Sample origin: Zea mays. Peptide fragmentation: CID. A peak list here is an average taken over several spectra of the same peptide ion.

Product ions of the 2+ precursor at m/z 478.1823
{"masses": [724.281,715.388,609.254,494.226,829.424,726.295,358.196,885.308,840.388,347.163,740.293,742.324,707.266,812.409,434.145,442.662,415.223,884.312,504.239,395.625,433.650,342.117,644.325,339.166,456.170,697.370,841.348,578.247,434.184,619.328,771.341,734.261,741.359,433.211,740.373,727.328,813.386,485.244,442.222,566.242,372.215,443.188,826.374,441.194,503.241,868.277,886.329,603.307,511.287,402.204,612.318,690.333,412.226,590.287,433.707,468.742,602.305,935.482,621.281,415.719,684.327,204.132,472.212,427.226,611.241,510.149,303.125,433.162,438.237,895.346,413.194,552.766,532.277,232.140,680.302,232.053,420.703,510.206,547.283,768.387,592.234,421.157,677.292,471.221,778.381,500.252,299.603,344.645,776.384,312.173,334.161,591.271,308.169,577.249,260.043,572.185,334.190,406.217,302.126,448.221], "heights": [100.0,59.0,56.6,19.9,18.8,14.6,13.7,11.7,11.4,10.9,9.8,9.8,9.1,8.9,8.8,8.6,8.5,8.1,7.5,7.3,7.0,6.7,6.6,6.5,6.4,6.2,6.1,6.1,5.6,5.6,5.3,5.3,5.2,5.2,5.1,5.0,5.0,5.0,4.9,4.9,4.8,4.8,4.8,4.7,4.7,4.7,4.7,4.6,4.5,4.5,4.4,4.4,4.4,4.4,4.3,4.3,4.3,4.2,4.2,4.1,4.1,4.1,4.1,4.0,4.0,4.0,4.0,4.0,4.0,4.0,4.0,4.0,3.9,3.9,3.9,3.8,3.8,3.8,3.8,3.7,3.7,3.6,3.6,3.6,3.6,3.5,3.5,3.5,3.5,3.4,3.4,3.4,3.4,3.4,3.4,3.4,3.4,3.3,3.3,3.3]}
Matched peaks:
ion	m/z
y2+ +GR	232.140
y3+ +D	347.163
y4+ +F	494.226
y5+ +D	609.254
y6+ +D	724.281
y7+ +C(cam)	884.312
y7++	442.662
y5-NH3+	592.234
y6-NH3+	707.266
y7-H2O++	433.650
y7-NH3++	434.145
Best hit: AC(cam)DDFDGR
How sure: 99%
Next best: none
Mods: carbamidomethylation on C2; Calculated monoisotopic mass: 954.3501 Da; Bond coverage: 6 of 7; Order taken from the database: G7-R8